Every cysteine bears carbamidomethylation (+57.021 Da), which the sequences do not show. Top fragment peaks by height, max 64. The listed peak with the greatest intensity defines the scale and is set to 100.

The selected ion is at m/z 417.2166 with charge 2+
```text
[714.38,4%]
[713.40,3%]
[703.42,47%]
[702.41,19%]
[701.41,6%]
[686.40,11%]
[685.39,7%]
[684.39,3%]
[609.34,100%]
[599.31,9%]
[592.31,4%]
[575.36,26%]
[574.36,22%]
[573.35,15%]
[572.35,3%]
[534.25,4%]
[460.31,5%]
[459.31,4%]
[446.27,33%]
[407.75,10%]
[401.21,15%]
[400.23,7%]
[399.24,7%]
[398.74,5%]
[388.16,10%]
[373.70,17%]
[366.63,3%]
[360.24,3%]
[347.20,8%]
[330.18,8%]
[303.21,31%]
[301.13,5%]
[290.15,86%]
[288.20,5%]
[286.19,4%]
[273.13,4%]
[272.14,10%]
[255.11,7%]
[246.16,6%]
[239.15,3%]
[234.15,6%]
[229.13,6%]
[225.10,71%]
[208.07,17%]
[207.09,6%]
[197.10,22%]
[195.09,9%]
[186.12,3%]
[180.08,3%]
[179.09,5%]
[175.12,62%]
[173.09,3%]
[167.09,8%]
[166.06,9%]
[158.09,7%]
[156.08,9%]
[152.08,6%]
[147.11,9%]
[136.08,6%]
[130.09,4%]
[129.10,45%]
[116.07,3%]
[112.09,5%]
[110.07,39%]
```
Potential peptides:
- SHYVTAR: high
Modified residues: none
Molecular formula: C36H56N12O11
Specificity: one end was not made by the enzyme
Order not shown by the fragments: none
Peak assignments: 110.07 (imm. H) | 112.09 (imm. R-NH3) | 136.08 (imm. Y) | 158.09 (y1-NH3) | 173.09 (internal TA) | 175.12 (y1) | 197.10 (a2) | 207.09 (b2-H2O) | 225.10 (b2) | 229.13 (y2-NH3) | 246.16 (y2) | 273.13 (internal HY-CO) | 301.13 (internal HY) | 330.18 (y3-NH3) | 347.20 (y3) | 373.70 (y6 2+) | 388.16 (b3) | 446.27 (y4) | 592.31 (y5-NH3) | 609.34 (y5)

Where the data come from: Digested with trypsin. Fragmentation: HCD; instrument: Orbitrap Exploris 480.